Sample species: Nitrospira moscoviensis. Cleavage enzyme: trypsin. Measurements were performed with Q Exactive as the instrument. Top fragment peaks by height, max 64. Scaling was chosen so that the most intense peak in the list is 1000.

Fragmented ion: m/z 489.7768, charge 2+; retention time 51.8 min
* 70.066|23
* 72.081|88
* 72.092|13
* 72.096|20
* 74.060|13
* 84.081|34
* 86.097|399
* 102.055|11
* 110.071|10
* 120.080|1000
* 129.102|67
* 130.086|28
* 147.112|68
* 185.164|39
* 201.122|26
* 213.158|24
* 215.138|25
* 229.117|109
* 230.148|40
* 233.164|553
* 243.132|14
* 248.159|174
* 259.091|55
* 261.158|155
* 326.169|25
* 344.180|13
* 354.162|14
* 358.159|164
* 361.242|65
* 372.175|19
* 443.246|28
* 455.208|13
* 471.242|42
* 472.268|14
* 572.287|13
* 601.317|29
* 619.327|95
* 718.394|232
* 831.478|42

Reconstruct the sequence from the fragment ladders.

Neutral precursor mass: 977.539 Da, from m/z 489.7768 at charge 2+.

y series | from C-terminus | start H2O + H+ (19.018):
y1 147.112: +128.094 = K
y2 248.159: +101.047 = T
y3 361.242: +113.083 = L/I
y5 619.327: +258.085 = perhaps E + E
y6 718.394: +99.067 = V
y7 831.478: +113.084 = L/I
Step from the final y ion to the whole peptide (MH+): 147.07 = F

Sequence with mass gaps: FLV[258.085 Da]LTK. L = Leu or Ile.

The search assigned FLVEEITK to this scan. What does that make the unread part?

Gap 258.085 -> EE (258.085)
Its calculated mass is 977.543 Da, and the precursor gives 977.539.

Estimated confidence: confident, 99%
Fragment ions:
ion	m/z
y1	147.112
y2	248.159
y3	361.242
y5	619.327
y6	718.394
y7	831.478
b2	261.158
y1-H2O	129.102
y1-NH3	130.086
y2-H2O	230.148
y5-H2O	601.317
a2	233.164
int LV-CO	185.164
int VE-CO	201.122
int LV	213.158
int IT	215.138
int VE	229.117
int EI	243.132
int EE	259.091
int EIT-H2O	326.169
int EIT	344.180
int EEI-H2O	354.162
int VEE	358.159
int EEI	372.175
int LVEE	471.242
imm(V)	72.081
imm(T)	74.060
imm(K-NH3)	84.081
imm(L/I)	86.097
imm(E)	102.055
imm(F)	120.080